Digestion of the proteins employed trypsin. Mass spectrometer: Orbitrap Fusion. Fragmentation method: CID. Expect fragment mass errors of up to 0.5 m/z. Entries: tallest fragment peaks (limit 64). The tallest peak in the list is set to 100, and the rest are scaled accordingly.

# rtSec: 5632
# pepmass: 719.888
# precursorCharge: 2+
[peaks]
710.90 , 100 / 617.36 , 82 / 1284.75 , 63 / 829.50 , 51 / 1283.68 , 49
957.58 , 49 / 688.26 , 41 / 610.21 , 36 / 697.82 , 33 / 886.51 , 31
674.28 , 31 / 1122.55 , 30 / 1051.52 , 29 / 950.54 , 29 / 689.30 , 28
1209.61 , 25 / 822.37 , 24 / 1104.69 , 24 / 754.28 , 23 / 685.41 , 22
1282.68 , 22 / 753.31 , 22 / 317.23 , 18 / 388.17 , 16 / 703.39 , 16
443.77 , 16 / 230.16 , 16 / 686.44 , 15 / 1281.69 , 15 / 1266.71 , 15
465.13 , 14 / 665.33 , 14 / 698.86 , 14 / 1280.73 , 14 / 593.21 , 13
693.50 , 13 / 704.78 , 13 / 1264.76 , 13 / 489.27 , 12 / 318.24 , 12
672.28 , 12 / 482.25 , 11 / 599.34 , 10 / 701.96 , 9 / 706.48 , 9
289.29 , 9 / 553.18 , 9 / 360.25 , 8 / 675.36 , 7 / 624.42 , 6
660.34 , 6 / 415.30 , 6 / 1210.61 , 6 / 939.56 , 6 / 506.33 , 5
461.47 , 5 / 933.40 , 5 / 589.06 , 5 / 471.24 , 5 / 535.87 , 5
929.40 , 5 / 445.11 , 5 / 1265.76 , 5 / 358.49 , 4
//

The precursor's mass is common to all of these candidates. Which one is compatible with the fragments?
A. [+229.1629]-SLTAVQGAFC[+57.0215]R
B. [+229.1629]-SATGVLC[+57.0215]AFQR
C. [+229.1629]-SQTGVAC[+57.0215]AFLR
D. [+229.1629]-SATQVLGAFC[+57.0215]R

The answer is D.

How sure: 0.99
Annotated peaks:
289.29: a1
317.23: b1
360.25: a2
388.17: b2
461.47: a3
465.13: y3-NH3
471.24: b3-H2O
482.25: y3
489.27: b3
553.18: y4
593.21: y5-NH3
599.34: b4-H2O
610.21: y5
617.36: b4
710.90: precursor-H2O++
822.37: y7
829.50: b6
886.51: b7
933.40: y8-NH3
939.56: b8-H2O
950.54: y8
957.58: b8
1051.52: y9
1104.69: b9
1122.55: y10
1264.76: b10
1265.76: b10 isotope